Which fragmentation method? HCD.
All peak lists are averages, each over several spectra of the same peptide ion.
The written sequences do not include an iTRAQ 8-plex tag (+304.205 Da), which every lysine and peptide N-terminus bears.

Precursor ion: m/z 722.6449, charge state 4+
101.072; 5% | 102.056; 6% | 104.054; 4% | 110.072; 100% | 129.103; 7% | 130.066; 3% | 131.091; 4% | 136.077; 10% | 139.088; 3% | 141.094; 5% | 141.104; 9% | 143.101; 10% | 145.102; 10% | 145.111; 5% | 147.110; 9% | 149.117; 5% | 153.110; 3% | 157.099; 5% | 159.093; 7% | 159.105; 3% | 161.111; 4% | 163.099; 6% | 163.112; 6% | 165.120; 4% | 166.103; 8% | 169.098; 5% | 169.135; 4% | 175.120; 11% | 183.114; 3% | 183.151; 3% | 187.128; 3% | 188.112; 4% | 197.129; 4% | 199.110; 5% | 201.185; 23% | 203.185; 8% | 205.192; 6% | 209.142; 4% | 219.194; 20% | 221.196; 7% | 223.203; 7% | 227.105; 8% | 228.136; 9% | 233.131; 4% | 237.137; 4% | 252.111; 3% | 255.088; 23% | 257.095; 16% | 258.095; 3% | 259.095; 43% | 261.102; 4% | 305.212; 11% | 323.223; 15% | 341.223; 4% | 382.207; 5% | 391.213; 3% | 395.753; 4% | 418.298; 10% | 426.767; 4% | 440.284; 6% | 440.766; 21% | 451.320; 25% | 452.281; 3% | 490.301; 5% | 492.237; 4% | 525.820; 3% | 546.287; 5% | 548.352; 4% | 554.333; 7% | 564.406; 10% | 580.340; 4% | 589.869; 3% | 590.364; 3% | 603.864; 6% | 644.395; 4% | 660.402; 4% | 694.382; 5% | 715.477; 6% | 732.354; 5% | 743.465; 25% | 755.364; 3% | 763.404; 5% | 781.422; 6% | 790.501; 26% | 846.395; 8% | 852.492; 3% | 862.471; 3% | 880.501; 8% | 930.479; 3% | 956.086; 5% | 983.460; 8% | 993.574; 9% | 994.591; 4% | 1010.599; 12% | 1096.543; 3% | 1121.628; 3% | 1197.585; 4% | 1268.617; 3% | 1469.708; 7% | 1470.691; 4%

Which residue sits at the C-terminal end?
Arginine [R].

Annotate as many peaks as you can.
E immonium (102.056); H immonium (110.072); y1 (175.120); int(VAG) (228.136); whole tag (305.212); int(AGVL) (341.223); b1 (418.298); b5^2+ (440.766); b6^2+ (490.301); y8^2+ (492.237); b7^2+ (525.820); y4 (546.287); b8^2+ (554.333); b9^2+ (603.864); b3 (644.395); b10^2+ (660.402); a4 (715.477); y6 (732.354); b4 (743.465); b20^3+ (781.422); y7 (846.395); y8 (983.460); y9 (1096.543); y10 (1197.585); y11 (1268.617); y13 (1469.708); y13 isotope (1470.691)

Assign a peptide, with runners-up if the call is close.
#1 LEPVHVAGVLVSNATLHNADEIER - confident, 99%

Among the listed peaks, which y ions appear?
y1, y4, y6, y7, y8, y9, y10, y11 and y13.

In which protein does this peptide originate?
DNA ligase (ligA, P15042), residues 343 to 366.

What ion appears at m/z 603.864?
Peak m/z 603.864 -> b9^2+: the first 9 residues (LEPVHVAGV), charge 2+.